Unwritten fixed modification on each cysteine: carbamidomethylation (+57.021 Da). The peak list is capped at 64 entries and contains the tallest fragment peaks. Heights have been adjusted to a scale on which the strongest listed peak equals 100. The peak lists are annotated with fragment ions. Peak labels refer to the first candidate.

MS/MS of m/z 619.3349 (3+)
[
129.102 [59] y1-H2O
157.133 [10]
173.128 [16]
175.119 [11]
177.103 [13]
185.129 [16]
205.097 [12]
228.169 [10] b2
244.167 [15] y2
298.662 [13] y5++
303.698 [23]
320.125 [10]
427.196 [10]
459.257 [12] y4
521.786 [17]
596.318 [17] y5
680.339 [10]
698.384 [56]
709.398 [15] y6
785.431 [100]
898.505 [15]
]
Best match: KVSIFASEDGIIHTNPK
Assignment confidence: 90%
Formula: C83H134N22O26
Bond coverage: 5 of 16
Protein: HlyD family efflux transporter periplasmic adaptor subunit (IGS65_006445, A0AAX1K0S8)
Protein positions: 157-173
Protein's organism: Streptococcus mutans
Stretches of unproven order: K1-V2, S3-I11, T14-N15, P16-K17

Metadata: Source species: Streptococcus mutans serotype C. The sample: material: cytoplasmic membrane; medium: Terleckyj defined medium; genotype: sfp deletion. Protein cleavage by trypsin. MS used: Q Exactive HF.